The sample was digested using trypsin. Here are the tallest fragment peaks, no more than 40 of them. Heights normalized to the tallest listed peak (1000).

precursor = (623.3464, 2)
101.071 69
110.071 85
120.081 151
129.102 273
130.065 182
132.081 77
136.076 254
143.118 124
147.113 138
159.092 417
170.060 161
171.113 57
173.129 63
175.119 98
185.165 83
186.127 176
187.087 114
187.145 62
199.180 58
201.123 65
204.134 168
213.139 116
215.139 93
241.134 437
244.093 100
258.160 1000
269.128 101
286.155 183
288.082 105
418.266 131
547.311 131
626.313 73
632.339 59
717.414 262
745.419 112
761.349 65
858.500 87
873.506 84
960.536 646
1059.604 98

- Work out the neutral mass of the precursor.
  Evaluating 2 × (m/z − 1.00728) gives 1244.678 Da.

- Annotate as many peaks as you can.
  147.113 [y1]; 204.134 [y2]; 418.266 [y4]; 547.311 [y5]; 717.414 [y7]; 873.506 [y9]; 960.536 [y10]; 1059.604 [y11]; 286.155 [b2]; 129.102 [y1-H2O]; 258.160 [a2]; 143.118 [GI-CO internal]; 171.113 [GI internal]; 187.145 [TI-CO internal]; 215.139 [TI internal]; 159.092 [immonium W]

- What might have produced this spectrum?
  WVSGVGIETIGK (99%)

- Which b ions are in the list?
  b2.

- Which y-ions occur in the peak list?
  y1, y2, y4, y5, y7, y9, y10 and y11.

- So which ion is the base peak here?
  m/z 258.160 corresponds to a2, i.e. the first 2 residues (WV), charge 1+, minus CO.